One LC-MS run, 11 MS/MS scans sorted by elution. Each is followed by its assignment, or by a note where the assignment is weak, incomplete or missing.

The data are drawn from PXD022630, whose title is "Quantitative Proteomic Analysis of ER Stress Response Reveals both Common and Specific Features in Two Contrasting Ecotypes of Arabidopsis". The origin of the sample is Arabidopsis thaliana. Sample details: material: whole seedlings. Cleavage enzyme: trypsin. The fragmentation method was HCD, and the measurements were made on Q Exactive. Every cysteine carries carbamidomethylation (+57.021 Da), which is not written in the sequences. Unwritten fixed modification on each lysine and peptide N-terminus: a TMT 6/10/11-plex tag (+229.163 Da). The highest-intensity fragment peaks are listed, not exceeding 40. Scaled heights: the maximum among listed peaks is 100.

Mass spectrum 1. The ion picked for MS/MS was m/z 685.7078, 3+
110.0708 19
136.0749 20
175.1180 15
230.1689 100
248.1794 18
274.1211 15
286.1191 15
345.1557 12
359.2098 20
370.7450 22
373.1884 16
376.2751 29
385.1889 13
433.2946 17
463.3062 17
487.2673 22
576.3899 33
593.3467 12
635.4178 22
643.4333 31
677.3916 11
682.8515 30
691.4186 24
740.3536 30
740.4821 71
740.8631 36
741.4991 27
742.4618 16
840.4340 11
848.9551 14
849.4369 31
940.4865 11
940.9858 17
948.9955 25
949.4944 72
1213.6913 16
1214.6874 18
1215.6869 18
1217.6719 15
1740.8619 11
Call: no reliable match
Neutral mass: 2054.102 Da

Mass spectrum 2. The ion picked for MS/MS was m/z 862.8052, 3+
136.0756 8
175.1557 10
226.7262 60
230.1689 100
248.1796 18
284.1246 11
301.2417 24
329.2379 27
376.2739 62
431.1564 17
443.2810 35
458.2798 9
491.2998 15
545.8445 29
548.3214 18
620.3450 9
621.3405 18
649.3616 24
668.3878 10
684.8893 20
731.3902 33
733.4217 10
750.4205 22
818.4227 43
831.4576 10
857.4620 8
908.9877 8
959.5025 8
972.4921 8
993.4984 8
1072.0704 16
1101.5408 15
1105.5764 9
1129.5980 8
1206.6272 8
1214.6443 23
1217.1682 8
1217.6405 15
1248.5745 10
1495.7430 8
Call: VNPQTGYIDYDKLEDK selected as M+1 (prob. 99%)
Chemical formula: C108[13C]12H188N23[15N]3O36; Calculated mass: 2584.3993 Da; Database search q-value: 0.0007; Neutral mass: 2585.394 Da (M+1 peak)
Explained peaks:
Y immonium	136.0756
whole tag	230.1689
a1	301.2417
b1	329.2379
y1	376.2739
b2	443.2810
y2	491.2998
y5^2	545.8445
y3	620.3450
y3 iso1	621.3405
b4	668.3878
y7^2	684.8893
y4	733.4217
y11^2	908.9877
y12^2	959.5025
b7-NH3	972.4921
y14^2	1072.0704
b15^2	1105.5764
b9	1217.6405
b11	1495.7430

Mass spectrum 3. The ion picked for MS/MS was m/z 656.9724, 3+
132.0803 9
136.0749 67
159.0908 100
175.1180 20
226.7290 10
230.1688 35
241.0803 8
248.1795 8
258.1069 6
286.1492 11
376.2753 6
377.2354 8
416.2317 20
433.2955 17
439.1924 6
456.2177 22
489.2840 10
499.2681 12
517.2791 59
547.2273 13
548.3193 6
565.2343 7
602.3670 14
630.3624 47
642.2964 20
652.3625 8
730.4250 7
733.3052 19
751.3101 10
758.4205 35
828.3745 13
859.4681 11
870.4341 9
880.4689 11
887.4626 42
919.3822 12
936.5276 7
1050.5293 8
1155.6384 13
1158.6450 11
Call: unassigned
Neutral mass: 1967.895 Da

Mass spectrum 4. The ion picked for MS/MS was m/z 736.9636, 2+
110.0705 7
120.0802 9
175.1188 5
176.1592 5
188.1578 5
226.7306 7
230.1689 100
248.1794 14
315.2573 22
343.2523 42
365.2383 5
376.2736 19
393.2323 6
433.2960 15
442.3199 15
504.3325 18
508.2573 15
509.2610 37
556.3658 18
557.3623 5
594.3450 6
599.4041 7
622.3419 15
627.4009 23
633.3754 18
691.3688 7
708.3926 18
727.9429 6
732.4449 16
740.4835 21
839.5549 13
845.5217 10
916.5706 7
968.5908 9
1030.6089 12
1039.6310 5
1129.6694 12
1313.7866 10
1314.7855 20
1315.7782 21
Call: LVNALVEAGK selected as M+1 (prob. 99%)
Chemical formula: C61[13C]8H120N14[15N]2O18; Calculated mass: 1470.9176 Da; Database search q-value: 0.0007; Neutral mass: 1471.913 Da (M+1 peak)
Explained peaks:
whole tag	230.1689
a1	315.2573
b1	343.2523
y1	376.2736
y2	433.2960
b2	442.3199
y3	504.3325
b3	556.3658
b3 iso1	557.3623
a4	599.4041
b4	627.4009
y4	633.3754
prec-NH3^2	727.9429
y5	732.4449
b5	740.4835
b6	839.5549
y6	845.5217
y7	916.5706
b7	968.5908
y8	1030.6089
b8	1039.6310
y9	1129.6694

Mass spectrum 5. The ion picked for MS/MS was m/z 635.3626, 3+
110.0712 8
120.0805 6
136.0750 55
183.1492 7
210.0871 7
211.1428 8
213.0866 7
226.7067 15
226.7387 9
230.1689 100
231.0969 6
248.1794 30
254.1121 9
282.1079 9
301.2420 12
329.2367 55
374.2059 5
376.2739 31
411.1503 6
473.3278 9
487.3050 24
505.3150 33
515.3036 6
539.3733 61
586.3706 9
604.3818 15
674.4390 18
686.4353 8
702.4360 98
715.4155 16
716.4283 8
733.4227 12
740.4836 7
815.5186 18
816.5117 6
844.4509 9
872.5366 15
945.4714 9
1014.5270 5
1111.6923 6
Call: unidentified
Neutral mass: 1903.066 Da

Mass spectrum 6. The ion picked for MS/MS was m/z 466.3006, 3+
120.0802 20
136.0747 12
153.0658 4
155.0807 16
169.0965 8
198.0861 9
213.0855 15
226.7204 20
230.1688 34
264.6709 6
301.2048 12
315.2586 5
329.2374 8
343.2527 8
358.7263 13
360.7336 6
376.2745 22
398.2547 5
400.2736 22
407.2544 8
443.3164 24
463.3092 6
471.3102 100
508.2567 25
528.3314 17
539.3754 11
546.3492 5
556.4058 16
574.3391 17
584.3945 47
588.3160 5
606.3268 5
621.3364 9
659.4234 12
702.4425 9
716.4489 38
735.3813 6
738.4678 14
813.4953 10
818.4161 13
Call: LGALPGLT(-h2o)SK (prob. 85%)
Chemical formula: C59[13C]8H115N13[15N]2O16; Calculated mass: 1395.8855 Da; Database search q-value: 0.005; Protein's organism: Arabidopsis thaliana; Neutral mass: 1395.880 Da
Explained peaks:
int(PG)	155.0807
whole tag	230.1688
y3-H2O^2	264.6709
a1	315.2586
b1	343.2527
y5^2	358.7263
y1	376.2745
y6-H2O^2	398.2547
b2	400.2736
y6^2	407.2544
a3	443.3164
y2	463.3092
b3	471.3102
y3-H2O	528.3314
y3	546.3492
a4	556.4058
b4	584.3945
y4	659.4234
y5	716.4489
b6	738.4678
y6	813.4953

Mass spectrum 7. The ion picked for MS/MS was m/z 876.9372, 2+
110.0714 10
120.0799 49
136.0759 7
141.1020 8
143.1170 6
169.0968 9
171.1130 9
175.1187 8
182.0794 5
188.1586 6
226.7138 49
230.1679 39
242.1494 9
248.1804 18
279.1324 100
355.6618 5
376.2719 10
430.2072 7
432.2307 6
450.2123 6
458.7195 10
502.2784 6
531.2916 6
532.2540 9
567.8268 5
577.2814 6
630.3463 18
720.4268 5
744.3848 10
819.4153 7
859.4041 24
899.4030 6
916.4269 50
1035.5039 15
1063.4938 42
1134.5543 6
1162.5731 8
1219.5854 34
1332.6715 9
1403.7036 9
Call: NTGQNDGFVGIAAPY (prob. 99%)
Chemical formula: C75[13C]4H118N19[15N]O25; Calculated mass: 1751.8682 Da; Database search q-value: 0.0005; Neutral mass: 1751.860 Da; Termini: one end was not made by the enzyme
Explained peaks:
F immonium	120.0799
Y immonium	136.0759
int(AP-CO)	141.1020
int(GI-CO)	143.1170
int(AP)	169.0968
int(GI)	171.1130
y1	182.0794
whole tag	230.1679
int(GIA)	242.1494
y2	279.1324
b3	502.2784
b4	630.3463
b5	744.3848
b6	859.4041
b7-NH3	899.4030
b7	916.4269
a8	1035.5039
b8	1063.4938
a9	1134.5543
b9	1162.5731
b10	1219.5854
b11	1332.6715
b12	1403.7036

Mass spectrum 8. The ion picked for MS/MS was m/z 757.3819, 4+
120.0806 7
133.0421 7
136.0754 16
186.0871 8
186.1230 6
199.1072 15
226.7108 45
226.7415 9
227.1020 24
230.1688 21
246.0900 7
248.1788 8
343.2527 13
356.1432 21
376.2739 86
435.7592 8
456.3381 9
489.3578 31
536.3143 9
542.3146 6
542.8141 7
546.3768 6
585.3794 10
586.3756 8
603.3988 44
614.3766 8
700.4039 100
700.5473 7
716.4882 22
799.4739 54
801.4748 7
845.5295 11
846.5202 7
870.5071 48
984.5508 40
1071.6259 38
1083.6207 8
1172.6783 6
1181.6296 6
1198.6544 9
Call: LLEDVANVDCSYNMTPEELNIK selected as M+1 (prob. 65%) or LLEDVANVDCSYN(deam)MTPEELNIK (prob. 35%)
Protein's organism: Arabidopsis thaliana; Neutral mass: 3025.498 Da (M+1 peak)
Explained peaks for the first candidate:
C(cam) immonium	133.0421
Y immonium	136.0754
int(AN)	186.0871
int(TP)	199.1072
int(PE)	227.1020
whole tag	230.1688
int(NM)	246.0900
b1	343.2527
int(PEE)	356.1432
y1	376.2739
b2	456.3381
y2	489.3578
y7^2	536.3143
b3	585.3794
y3-NH3	586.3756
y3	603.3988
b4	700.4039
y4	716.4882
b5	799.4739
y5	845.5295
y5 iso1	846.5202
b6	870.5071
b7	984.5508
y7	1071.6259
b8	1083.6207
y8	1172.6783
b9-NH3	1181.6296
b9	1198.6544

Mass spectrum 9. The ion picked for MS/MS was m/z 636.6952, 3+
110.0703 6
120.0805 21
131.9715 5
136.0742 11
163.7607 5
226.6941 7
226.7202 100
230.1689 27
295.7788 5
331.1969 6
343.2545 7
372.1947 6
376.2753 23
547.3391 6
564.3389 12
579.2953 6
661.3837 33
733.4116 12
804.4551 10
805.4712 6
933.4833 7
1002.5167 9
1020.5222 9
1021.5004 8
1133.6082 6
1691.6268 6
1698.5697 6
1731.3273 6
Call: FGLEGAESLIPGMK selected as M+1 (prob. 99%)
Chemical formula: C81[13C]8H145N17[15N]2O24S; Calculated mass: 1906.0640 Da; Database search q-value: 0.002; Neutral mass: 1907.064 Da (M+1 peak)
Explained peaks:
F immonium	120.0805
whole tag	230.1689
y4^2	331.1969
y1	376.2753
b3	547.3391
y3	564.3389
y4	661.3837
b5	733.4116
b6	804.4551
b6 iso1	805.4712
b7	933.4833
b8-H2O	1002.5167
b8	1020.5222
b9	1133.6082

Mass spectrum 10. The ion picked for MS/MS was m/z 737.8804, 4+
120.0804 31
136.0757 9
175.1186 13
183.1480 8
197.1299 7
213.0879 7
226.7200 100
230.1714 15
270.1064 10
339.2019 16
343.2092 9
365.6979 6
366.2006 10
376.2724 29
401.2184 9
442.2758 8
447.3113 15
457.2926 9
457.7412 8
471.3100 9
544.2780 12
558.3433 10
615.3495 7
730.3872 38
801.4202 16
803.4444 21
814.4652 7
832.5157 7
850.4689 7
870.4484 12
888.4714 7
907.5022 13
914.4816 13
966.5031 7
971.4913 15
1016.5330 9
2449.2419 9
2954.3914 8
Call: VAASGDASQAFPLQFGSLGPDLM(ox)VPAR selected as M+1 (prob. 85%) or VAASGDASQAFPLQ(deam)FGSLGPDLM(ox)VPAR (prob. 5%)
Chemical formula: C128[13C]4H208N33[15N]O40S; Calculated mass: 2946.5112 Da; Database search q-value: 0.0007; Neutral mass: 2947.492 Da (M+1 peak)
Explained peaks for the first candidate:
F immonium	120.0804
y1	175.1186
whole tag	230.1714
int(GPD)	270.1064
int(PLQ)	339.2019
y3	343.2092
y4	442.2758
y8^2	457.7412
b3	471.3100
b4	558.3433
b5	615.3495
b6	730.3872
b7	801.4202
y8-CH4SO	850.4689
b8-H2O	870.4484
b8	888.4714
y9-CH4SO	907.5022
y8	914.4816
y18^2	966.5031
y9	971.4913
b9	1016.5330

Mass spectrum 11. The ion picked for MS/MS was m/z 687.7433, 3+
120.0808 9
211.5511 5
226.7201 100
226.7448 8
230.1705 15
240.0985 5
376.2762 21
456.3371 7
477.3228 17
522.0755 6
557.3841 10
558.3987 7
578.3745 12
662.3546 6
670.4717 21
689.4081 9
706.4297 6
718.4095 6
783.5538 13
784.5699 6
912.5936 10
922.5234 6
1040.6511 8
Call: LITLLEQIN(deam)SQTTK (prob. 75%) or LITLLEQINSQTTK selected as M+1 (prob. 5%)
Neutral mass: 2060.208 Da
Explained peaks for the first candidate:
whole tag	230.1705
y1	376.2762
b2	456.3371
y2	477.3228
b3	557.3841
y3	578.3745
b4	670.4717
y4-NH3	689.4081
y4	706.4297
b5	783.5538
b5 iso1	784.5699
b6	912.5936
b7	1040.6511